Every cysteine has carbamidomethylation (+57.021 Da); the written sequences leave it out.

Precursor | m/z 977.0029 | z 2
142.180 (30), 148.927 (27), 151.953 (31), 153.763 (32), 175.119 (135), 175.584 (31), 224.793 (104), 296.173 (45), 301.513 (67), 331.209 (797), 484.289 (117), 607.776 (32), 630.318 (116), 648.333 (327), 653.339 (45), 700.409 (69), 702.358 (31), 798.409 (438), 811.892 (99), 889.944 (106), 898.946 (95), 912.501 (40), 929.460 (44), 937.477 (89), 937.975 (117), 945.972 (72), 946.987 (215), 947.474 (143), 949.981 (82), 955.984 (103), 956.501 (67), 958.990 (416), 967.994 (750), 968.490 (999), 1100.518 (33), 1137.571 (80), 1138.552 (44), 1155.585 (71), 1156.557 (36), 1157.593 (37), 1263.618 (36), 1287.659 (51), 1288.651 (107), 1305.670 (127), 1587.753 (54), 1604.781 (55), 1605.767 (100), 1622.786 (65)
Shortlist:
1. RVVEAAGDRHVDTTDGVR | 0.90
Chemical formula: C79H133N29O29; Explained intensity: 71%; Backbone bonds with an ion: 6 of 17; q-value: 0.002; Protein: Mannose-1-phosphate guanyltransferase (OGH68_05600, A0ABY6IHB4); Measured neutral mass: 1951.991 Da; Stretches of unproven order: V2-E4, A5-D8, R9-D12, T13-D15, G16-V17
Annotation: 968.490 [parent-NH3++], 331.209 [y3], 967.994 [parent-H2O++], 798.409 [b8], 648.333 [y6], 175.119 [y1], 1305.670 [b12], 484.289 [b4], 630.318 [y6-H2O], 1288.651 [b12-NH3], 889.944 [b17++], 1605.767 [b15-NH3], 811.892 [b15++], 898.946 [y17++], 937.477 [b9-NH3], 1137.571 [y10-H2O], 1155.585 [y10], 1622.786 [b15], 1604.781 [b15-H2O], 1287.659 [b12-H2O], 653.339 [b12++], 1138.552 [y10-NH3]

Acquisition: The analysed material came from Streptomyces peucetius subsp. caesius. Protease used: trypsin. Acquisition details: instrument Q Exactive HF, fragmentation HCD.